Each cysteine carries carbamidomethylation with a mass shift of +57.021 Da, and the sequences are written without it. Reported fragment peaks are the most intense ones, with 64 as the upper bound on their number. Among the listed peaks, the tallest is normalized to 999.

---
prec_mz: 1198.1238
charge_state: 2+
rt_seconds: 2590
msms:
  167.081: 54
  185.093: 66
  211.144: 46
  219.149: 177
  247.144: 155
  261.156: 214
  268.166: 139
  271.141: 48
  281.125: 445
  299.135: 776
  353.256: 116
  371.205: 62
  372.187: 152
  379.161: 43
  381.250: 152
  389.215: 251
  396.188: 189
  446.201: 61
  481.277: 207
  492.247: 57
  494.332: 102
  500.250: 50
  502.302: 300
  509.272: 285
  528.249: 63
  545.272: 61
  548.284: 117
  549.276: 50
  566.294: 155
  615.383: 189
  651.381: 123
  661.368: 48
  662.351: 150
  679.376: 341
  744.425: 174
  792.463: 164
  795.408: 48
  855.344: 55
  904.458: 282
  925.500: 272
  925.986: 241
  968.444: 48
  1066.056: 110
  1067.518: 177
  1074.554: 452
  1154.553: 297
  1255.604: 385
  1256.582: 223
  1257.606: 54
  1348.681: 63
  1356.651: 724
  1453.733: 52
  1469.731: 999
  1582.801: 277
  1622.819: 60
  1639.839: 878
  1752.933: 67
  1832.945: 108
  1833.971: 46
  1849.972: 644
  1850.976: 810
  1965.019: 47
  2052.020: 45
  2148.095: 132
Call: FVPSNPIGILTTSYCELLQNK at M+1 (prob. 90%)
Mods: only the fixed ones; Molecular formula: C108H172N26O33S; Calculated monoisotopic mass: 2393.2301 Da; Explained intensity: 79%; Bonds covered: 16 of 20; From protein: Protein phosphatase PTC7 homolog (PPTC7, Q8NI37); Taxon: Homo sapiens; Residues the ladder does not order: F1-V2, P3-N5, N20-K21
Matched peaks:
ion	m/z
y12	1469.731
y14	1639.839
y16 iso1	1850.976
internal PSN	299.135
y11	1356.651
y16	1849.972
y19²⁺	1074.554
internal PSN-H2O	281.125
y10	1255.604
y4	502.302
y9	1154.553
internal PSNPI	509.272
y7	904.458
y13	1582.801
y3	389.215
y2	261.156
y5	615.383
internal PSNP	396.188
a2	219.149
y8	1067.518
y6	744.425
b2	247.144
internal PSNPIG	566.294
y3-NH3	372.187
internal PIGI	381.250
internal PIG	268.166
y19	2148.095
y16-NH3	1832.945
internal PIGIL	494.332
y15	1752.933
internal PS	185.093
b5-NH3	528.249
y3-H2O	371.205
b5	545.272
y14-NH3	1622.819
internal PS-H2O	167.081
b8-NH3	795.408
internal PI	211.144

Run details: Sample from Homo sapiens. The sample: run type: fraction series; strain: MHCC97H; material: cells; health: hepatocellular carcinoma; method: Q Exactive, data-dependent LC-MS/MS; fraction: fraction 21. The experiment used HCD for fragmentation.